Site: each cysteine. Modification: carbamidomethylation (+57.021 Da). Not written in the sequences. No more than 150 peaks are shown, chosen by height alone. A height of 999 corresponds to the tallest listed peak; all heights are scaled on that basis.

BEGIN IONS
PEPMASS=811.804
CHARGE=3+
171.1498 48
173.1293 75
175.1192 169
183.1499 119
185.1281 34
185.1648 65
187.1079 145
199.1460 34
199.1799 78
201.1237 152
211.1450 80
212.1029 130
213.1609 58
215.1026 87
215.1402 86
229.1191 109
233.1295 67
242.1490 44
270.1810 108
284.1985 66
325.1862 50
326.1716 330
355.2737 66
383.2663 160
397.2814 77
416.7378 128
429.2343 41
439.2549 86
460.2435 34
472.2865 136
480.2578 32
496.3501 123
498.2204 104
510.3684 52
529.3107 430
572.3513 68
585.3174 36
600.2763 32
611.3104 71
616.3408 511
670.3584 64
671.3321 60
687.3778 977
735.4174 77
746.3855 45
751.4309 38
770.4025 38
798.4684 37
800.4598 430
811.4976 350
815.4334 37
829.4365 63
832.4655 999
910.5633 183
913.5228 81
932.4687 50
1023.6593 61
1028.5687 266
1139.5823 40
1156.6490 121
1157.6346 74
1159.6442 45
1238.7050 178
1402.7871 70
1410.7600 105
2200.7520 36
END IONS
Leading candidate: VVALILSDVIGDPLDLIASGPTVR, near certain, 99%
Mods: none | Backbone bonds with an ion: 14 of 23 | Organism: Danio rerio
Marked peaks:
  171.1498 a2
  173.1293 LS-CO internal
  175.1192 y1
  183.1499 PL-CO internal
  185.1281 AL internal
  185.1648 VI-CO internal
  187.1079 DV-CO internal
  199.1460 b2
  201.1237 LS internal
  211.1450 PL internal
  213.1609 VI internal
  215.1026 DV internal
  229.1191 LD internal
  270.1810 b3
  284.1985 VAL internal
  326.1716 DPL internal
  355.2737 a4
  383.2663 b4
  397.2814 VALI internal
  429.2343 ILSD internal
  439.2549 PLDL internal
  472.2865 y4
  496.3501 b5
  529.3107 y5
  616.3408 y6
  670.3584 y7-NH3
  687.3778 y7
  800.4598 y8
  910.5633 b9
  1028.5687 y10
  1238.7050 y12
  1410.7600 y14

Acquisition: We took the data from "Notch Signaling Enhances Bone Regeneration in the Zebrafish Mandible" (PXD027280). Source species: Danio rerio. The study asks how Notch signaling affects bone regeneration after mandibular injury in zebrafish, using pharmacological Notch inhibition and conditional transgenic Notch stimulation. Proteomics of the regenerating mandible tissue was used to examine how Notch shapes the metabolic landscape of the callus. Proteins were proteolysed with trypsin. The data come from Q Exactive HF. Charge deconvolution was applied to those fragments whose charge was readable.